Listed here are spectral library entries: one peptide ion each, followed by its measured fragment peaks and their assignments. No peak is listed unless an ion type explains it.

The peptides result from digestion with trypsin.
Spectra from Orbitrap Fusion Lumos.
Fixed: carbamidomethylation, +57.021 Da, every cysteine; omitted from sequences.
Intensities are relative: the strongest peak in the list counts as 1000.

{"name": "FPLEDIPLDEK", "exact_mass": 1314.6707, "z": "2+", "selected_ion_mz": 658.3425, "ms2": [[102.0542, 23, "imm E"], [120.0806, 340, "imm F"], [129.1021, 153, "y1-H2O"], [130.0859, 51, "y1-NH3"], [147.1125, 129, "y1"], [183.1489, 373, "internal PL-CO"], [211.1440, 198, "internal PL"], [215.1385, 35, "internal LE-CO"], [217.1330, 258, "a2"], [243.1336, 19, "internal LE"], [245.0766, 28, "internal ED"], [245.1280, 228, "b2"], [258.1442, 258, "y2-H2O"], [276.1544, 237, "y2"], [326.1700, 197, "internal DIP"], [340.1872, 148, "internal PLE"], [358.1606, 114, "internal LED"], [358.2115, 74, "b3"], [373.1730, 18, "y3-H2O"], [391.1817, 149, "y3"], [455.2120, 377, "internal PLED"], [459.2563, 21, "a4"], [471.2470, 20, "internal LEDI"], [487.2549, 53, "b4"], [504.2621, 30, "y4"], [568.2984, 136, "internal PLEDI"], [575.8035, 27, "y10-H2O^2"], [583.3058, 56, "y5-H2O"], [584.2845, 18, "y5-NH3"], [601.3186, 1000, "y5"], [697.3584, 20, "b6-H2O"], [714.4038, 167, "y6"], [829.4309, 221, "y7"], [940.4589, 89, "y8-H2O"], [958.4706, 550, "y8"], [1071.5531, 444, "y9"], [1168.6082, 477, "y10"]]}
Match confidence: very strong